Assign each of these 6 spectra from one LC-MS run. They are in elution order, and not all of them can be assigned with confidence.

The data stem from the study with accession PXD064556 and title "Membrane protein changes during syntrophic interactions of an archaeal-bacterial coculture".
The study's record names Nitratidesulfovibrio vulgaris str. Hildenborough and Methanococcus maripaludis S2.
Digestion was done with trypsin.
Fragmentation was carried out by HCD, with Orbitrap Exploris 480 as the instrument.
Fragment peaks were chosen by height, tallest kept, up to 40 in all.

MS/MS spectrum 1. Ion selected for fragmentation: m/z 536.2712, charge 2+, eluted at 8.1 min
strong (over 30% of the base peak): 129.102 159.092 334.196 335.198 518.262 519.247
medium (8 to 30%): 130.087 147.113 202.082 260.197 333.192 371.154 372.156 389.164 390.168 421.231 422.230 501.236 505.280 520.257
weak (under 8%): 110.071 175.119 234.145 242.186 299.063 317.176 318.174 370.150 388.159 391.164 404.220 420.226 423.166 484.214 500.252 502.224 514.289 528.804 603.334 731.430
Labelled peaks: no assignments
ID: no confident match

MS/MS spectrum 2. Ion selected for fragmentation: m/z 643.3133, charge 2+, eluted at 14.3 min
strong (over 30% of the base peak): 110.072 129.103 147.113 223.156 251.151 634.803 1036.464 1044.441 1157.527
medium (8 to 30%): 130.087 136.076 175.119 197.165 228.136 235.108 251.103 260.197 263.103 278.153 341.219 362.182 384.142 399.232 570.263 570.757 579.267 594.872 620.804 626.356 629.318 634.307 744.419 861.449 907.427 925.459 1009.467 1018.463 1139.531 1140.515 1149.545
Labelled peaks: no assignments
ID: unidentified

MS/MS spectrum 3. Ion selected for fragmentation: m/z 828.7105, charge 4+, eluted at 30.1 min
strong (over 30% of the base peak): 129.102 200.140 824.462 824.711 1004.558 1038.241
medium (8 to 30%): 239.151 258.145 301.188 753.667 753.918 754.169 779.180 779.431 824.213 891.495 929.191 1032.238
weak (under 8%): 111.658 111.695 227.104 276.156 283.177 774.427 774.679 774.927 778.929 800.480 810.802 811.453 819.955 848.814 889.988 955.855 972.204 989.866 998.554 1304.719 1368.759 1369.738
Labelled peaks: no assignments
ID: unassigned

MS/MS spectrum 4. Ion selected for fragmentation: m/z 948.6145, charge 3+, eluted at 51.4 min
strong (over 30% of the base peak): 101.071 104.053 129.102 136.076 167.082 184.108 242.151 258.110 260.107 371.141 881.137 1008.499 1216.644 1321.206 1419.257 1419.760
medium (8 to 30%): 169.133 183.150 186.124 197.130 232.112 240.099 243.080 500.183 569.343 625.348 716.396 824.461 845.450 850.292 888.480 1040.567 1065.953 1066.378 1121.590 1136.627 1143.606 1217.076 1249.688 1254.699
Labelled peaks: no assignments
ID: no confident match

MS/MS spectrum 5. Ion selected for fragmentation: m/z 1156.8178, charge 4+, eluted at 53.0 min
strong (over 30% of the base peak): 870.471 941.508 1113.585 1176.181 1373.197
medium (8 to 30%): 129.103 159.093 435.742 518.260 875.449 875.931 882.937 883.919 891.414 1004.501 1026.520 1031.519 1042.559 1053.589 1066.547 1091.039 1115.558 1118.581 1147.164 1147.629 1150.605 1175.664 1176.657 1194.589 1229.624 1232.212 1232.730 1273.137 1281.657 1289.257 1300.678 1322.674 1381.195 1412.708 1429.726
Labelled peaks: no assignments
ID: unknown

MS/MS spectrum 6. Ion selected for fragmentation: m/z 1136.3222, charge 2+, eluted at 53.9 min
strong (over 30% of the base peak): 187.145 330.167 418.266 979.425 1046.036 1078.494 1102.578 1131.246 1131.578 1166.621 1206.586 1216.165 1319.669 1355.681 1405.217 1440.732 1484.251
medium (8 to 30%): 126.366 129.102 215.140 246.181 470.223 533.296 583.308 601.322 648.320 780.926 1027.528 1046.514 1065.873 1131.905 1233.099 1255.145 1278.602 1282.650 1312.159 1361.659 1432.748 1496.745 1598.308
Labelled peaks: no assignments
ID: unidentified